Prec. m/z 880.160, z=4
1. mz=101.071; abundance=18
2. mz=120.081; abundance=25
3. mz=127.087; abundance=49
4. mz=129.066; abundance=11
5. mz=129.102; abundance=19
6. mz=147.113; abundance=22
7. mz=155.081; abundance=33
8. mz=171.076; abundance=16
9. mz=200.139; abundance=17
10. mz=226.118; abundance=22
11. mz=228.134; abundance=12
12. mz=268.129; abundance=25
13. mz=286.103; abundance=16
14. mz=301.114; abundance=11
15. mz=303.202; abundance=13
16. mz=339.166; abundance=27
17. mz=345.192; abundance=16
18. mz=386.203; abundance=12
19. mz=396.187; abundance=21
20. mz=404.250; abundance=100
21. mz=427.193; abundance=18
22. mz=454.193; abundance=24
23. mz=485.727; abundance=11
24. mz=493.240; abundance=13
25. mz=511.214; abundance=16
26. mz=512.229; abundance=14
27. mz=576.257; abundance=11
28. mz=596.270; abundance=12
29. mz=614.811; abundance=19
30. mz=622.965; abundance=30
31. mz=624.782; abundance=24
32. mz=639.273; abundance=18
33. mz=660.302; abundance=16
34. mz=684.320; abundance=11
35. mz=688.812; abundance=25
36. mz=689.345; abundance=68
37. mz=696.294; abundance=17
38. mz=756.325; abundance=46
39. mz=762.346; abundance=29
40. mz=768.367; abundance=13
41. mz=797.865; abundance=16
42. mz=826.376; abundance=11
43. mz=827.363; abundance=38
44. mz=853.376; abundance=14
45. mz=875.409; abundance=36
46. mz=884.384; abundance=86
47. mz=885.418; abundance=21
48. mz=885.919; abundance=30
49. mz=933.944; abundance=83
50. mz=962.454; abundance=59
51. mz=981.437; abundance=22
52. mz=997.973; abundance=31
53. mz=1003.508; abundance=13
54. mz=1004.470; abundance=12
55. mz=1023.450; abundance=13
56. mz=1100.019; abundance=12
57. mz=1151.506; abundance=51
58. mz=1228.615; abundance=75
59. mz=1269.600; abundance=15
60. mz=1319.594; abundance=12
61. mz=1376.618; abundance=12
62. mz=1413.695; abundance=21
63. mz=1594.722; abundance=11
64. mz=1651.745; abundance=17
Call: GAP[+15.9949]GDRGEAGPP[+15.9949]GPAGFAGPP[+15.9949]GADGQPGAKGEP[+15.9949]GDTGVK
Probability correct: 65%
Also possible: none
Neutral mass: 3516.611 Da
Interpreted peaks: 101.071 a2, 120.081 imm F, 127.087 int. GP-CO, 129.066 b2, 129.102 y1-H2O, 147.113 y1, 155.081 int. GP, 171.076 int. P[+15.9949]G, 200.139 int. AK, 226.118 int. QP, 268.129 int. GPP[+15.9949], 286.103 int. P[+15.9949]GD, 301.114 int. DGQ, 303.202 y3, 339.166 int. AGPP[+15.9949], 386.203 int. AKGE, 396.187 int. P[+15.9949]GPAG, 404.250 y4, 454.193 int. PP[+15.9949]GAD, 493.240 int. PP[+15.9949]GPAG, 511.214 int. PP[+15.9949]GADG, 576.257 b13 2+, 614.811 y13 2+, 622.965 y20 3+, 624.782 b14 2+, 660.302 b15 2+, 688.812 b16 2+, 689.345 y7, 756.325 b8, 762.346 b17 2+, 797.865 b18 2+, 826.376 b19 2+, 827.363 b9, 875.409 y9, 884.384 b10, 885.418 y19 2+, 885.919 y19 2+ isotope, 933.944 y20 2+, 962.454 y21 2+, 981.437 b11, 997.973 y22 2+, 1003.508 y10, 1100.019 y24 2+, 1151.506 b13, 1228.615 y13, 1319.594 b15, 1376.618 b16, 1413.695 y15, 1594.722 b18, 1651.745 b19

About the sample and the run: Organisms in this study: Homo sapiens and Mus musculus. Tumors mechanically disrupted, decellularized by sequential buffer extraction (CNCS kit) to enrich insoluble ECM; reduced (DTT), alkylated, PNGaseF-deglycosylated, Lys-C/trypsin digested, desalted; label-free LC-MS/MS on Orbitrap. Enzyme used for proteolysis: trypsin. Note that the instrument was LTQ Orbitrap Velos.